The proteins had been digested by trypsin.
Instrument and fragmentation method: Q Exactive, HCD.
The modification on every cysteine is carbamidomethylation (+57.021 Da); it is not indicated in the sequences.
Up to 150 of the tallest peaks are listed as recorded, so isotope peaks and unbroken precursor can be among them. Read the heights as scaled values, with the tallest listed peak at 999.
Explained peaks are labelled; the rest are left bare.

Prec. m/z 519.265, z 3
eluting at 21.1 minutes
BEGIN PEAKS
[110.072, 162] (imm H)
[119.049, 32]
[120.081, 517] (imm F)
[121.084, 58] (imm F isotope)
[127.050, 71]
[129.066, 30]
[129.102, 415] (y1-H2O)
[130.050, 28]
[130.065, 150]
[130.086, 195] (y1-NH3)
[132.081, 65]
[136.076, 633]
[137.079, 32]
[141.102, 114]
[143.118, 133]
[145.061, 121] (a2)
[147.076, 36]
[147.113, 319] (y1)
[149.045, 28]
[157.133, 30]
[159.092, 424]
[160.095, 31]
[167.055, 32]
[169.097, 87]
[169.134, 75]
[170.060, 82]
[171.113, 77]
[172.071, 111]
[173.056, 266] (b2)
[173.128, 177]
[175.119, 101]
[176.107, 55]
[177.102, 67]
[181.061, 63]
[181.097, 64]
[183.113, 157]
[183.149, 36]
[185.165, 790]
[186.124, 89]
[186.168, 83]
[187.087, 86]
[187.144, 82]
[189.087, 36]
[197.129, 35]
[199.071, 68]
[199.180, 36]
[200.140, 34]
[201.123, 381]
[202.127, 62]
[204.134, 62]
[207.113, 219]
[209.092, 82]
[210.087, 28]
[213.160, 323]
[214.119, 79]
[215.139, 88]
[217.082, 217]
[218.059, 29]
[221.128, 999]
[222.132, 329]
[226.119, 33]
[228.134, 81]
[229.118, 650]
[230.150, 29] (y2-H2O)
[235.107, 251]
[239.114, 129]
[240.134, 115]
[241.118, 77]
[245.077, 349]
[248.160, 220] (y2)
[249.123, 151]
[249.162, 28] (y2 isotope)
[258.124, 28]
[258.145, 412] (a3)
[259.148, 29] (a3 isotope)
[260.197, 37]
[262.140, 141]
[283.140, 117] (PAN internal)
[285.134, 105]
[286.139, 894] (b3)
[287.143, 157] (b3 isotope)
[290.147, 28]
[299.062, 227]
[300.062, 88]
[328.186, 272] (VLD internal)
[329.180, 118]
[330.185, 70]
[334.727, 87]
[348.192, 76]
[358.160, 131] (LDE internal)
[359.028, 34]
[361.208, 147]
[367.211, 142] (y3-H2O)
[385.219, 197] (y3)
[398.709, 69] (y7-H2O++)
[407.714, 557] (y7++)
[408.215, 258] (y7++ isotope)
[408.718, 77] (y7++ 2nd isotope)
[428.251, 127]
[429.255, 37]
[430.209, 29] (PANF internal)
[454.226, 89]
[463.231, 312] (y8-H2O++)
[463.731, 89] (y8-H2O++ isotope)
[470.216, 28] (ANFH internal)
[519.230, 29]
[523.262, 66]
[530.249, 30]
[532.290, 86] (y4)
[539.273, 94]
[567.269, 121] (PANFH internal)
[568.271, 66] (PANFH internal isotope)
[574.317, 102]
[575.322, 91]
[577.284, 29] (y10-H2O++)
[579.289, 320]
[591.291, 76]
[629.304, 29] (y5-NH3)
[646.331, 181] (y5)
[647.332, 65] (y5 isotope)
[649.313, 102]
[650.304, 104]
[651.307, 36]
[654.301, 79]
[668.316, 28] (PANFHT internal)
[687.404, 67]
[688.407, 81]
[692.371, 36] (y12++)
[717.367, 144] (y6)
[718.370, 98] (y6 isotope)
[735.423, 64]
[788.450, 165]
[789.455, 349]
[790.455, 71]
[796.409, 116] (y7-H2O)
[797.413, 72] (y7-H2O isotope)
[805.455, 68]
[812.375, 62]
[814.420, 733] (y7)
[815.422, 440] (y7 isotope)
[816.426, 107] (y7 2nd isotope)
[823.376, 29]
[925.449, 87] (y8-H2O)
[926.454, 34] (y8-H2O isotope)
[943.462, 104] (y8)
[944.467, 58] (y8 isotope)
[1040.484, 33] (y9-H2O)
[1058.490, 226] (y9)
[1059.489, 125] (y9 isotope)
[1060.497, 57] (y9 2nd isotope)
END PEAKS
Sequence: DGLVLDEPANFHTK - confident
Modified residues: none
Calculated mass: 1554.7678 Da
Intensity explained: 42%
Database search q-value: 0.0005